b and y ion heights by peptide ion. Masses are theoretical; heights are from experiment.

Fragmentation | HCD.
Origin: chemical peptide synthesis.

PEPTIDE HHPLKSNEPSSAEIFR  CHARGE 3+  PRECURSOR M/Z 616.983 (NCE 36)
<peaks>
175.119  153 <y(1)>
275.125  796 <b(2)>
322.187  50 <y(2)>
435.271  90 <y(3)>
453.738  105 <y(8)++>
485.262  68 <b(4)>
564.314  90 <y(4)>
635.351  105 <y(5)>
682.844  123 <y(12)++>
722.383  228 <y(6)>
787.912  165 <y(14)++>
809.415  343 <y(7)>
906.468  999 <y(8)>
943.474  22 <b(8)>
1035.510  94 <y(9)>
1149.553  96 <y(10)>
1236.585  231 <y(11)>
1364.680  50 <y(12)>
</peaks>

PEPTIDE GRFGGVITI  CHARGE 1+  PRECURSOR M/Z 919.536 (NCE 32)
<peaks>
214.130  999 <b(2)>
233.150  360 <y(2)>
418.220  457 <b(4)>
475.241  367 <b(5)>
574.310  643 <b(6)>
687.394  935 <b(7)>
706.413  194 <y(7)>
788.441  868 <b(8)>
</peaks>

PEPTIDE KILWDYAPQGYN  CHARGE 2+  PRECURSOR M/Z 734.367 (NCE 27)
<peaks>
133.061  449 <y(1)>
242.186  41 <b(2)>
296.124  219 <y(2)>
353.146  102 <y(3)>
355.270  138 <b(3)>
410.224  4 <b(6)++>
445.742  14 <b(7)++>
481.204  37 <y(4)>
494.269  21 <b(8)++>
541.350  160 <b(4)>
558.298  37 <b(9)++>
578.257  999 <y(5)>
586.809  210 <b(10)++>
649.294  258 <y(6)>
656.377  112 <b(5)>
668.340  32 <b(11)++>
812.357  20 <y(7)>
819.440  148 <b(6)>
890.477  747 <b(7)>
927.384  11 <y(8)>
987.530  40 <b(8)>
1113.464  29 <y(9)>
1115.588  217 <b(9)>
1172.610  295 <b(10)>
1226.548  9 <y(10)>
1335.673  57 <b(11)>
</peaks>

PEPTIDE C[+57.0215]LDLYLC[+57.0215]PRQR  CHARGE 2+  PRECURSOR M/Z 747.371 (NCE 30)
<peaks>
175.119  135 <y(1)>
274.122  49 <b(2)>
303.178  42 <y(2)>
389.149  292 <b(3)>
496.758  49 <y(7)++>
502.233  53 <b(4)>
553.300  999 <y(8)++>
610.814  62 <y(9)++>
665.296  44 <b(5)>
</peaks>